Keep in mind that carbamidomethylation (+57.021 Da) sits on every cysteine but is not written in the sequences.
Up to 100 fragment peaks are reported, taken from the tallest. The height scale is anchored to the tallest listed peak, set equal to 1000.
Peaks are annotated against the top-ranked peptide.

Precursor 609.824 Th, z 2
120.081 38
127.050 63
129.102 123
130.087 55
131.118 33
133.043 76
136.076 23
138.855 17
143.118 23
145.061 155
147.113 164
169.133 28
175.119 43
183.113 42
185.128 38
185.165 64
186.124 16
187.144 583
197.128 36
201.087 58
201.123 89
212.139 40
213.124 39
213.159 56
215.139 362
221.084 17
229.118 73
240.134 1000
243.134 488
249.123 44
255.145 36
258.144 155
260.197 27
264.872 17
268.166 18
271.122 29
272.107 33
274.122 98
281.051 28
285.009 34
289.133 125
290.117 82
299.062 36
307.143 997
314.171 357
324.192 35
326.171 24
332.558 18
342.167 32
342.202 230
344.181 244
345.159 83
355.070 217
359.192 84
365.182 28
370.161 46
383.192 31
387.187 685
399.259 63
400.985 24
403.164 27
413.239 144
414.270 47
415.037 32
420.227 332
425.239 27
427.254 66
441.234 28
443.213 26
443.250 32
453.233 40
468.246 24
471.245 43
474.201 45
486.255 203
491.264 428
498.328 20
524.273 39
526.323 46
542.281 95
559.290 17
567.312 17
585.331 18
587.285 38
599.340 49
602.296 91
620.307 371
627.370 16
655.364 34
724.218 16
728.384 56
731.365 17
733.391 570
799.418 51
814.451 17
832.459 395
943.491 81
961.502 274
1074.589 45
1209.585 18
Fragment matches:
129.102 y1-18
130.087 y1-17
133.043 C(cam) immonium
145.061 b1
147.113 y1
185.128 internal AL
185.165 internal VL-28
201.087 internal EA
201.123 internal EV-28
213.159 internal VL
215.139 internal LE-28
229.118 internal EV
240.134 b2-18
243.134 internal LE
258.144 b2
274.122 internal LC
289.133 y2-18
290.117 y2-17
307.143 y2
314.171 internal LEA
324.192 internal LEV-18
342.202 internal LEV
345.159 internal ALC
359.192 a3
387.187 b3
413.239 internal VLEA
420.227 y3
427.254 internal LEAL
468.246 b4-18
471.245 internal EVLE
474.201 internal EALC
486.255 b4
491.264 y4
599.340 b5
602.296 y5-18
620.307 y5
728.384 b6
733.391 y6
799.418 b7
814.451 y7-18
832.459 y7
943.491 y8-18
961.502 y8
1074.589 y9
Suggested sequence: (+43.01)-TLEVLEALCK [99%]
PTMs: carbamylation on the N-terminus; Chemical formula: C52H91N13O18S; Calculated monoisotopic mass: 1217.6326 Da; Cleavages seen: 9 of 9; Protein match: BLOC-1-related complex subunit 6 (BORCS6, Q96GS4); Protein positions: 348-357; Species: Homo sapiens

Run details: The biological source of the sample is Homo sapiens. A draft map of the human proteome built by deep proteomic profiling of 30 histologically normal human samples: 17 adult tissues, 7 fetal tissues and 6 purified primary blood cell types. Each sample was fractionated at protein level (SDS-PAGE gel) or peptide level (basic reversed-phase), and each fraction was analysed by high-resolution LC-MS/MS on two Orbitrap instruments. Experimental condition: clinical group: histologically normal; time: adult; material: CD4+ T cells; extract: basic reversed-phase peptide fractionation; method: basic reversed-phase fractionation, LTQ Orbitrap Elite; fraction: 20. Proteins were subjected to digestion with trypsin. The spectra were recorded with HCD fragmentation.